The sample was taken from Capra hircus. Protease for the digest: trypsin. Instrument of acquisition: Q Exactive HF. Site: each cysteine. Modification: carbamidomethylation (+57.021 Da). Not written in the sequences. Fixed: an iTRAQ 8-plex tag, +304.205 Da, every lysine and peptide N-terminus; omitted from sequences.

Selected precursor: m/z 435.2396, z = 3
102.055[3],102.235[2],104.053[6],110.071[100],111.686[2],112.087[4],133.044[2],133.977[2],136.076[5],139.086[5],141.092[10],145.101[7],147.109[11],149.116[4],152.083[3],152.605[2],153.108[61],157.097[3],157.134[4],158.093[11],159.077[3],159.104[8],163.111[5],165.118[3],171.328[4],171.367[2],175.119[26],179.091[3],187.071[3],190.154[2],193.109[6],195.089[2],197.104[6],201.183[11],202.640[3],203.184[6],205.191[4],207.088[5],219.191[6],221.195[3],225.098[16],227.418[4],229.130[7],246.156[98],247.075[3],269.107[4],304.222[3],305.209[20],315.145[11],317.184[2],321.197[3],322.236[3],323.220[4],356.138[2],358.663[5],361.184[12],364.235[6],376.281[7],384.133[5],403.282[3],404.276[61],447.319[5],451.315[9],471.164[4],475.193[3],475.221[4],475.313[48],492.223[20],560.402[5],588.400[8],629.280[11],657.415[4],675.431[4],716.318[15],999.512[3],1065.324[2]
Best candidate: VALSHMDAR - 99%
Formula: C48[13C]7H94N17[15N]O16S | Backbone bonds with an ion: 8 of 8 | Precursor neutral mass: 1302.697 Da | Order not shown by the fragments: none
Peak assignments:
110.07  imm(H)
246.16  y2
404.28  b1
475.31  b2
175.12  y1
492.22  y4
225.10  SH internal
716.32  y6
361.18  y3
315.15  y5++
629.28  y5
158.09  y1-NH3
588.40  b3
229.13  y2-NH3
376.28  a1
104.05  imm(M)
197.10  SH-CO internal
384.13  HMD internal
447.32  a2
207.09  SH-H2O internal
560.40  a3
358.66  y6++
675.43  b4
269.11  HM internal
471.16  SHMD internal
112.09  imm(R-NH3)
657.42  b4-H2O
159.08  DA-CO internal
475.19  y4-NH3
247.08  MD internal
187.07  DA internal
356.14  SHM internal